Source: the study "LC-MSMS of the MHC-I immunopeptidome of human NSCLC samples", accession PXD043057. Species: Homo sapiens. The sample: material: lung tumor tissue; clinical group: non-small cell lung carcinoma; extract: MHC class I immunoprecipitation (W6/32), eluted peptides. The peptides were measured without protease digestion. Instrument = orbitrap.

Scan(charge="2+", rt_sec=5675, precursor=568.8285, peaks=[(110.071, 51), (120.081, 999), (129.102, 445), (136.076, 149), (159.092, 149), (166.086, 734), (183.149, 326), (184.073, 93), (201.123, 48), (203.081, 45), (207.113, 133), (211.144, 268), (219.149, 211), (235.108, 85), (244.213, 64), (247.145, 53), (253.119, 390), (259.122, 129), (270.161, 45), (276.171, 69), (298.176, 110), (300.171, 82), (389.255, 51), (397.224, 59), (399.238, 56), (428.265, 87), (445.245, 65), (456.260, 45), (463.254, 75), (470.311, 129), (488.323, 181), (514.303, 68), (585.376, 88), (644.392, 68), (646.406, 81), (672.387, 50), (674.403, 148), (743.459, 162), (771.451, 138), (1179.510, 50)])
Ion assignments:
- 166.086: y1 +F
- 253.119: y2 +S
- 463.254: y4 +PL
- 247.145: b2 +VF
- 488.323: b4 +KL
- 674.403: b5 +W
- 771.451: b6 +P
- 235.108: y2-H2O
- 445.245: y4-H2O
- 470.311: b4-H2O
- 219.149: a2
- 646.406: a5
- 743.459: a6
- 183.149: PL-CO internal
- 201.123: LS internal
- 211.144: PL internal
- 276.171: FK internal
- 298.176: PLS internal
- 300.171: LW internal
- 389.255: FKL internal
- 397.224: LWP internal
- 428.265: KLW internal
- 120.081: F immonium
- 159.092: W immonium
ID: VFKLWPLSF (very strong, 99%)
Molecular formula: C60H85N11O11
Bond coverage: 6 of 8
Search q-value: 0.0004
Species: Homo sapiens
Observed mass: 1135.642 Da
Order not shown by the fragments: V1-F2, K3-L4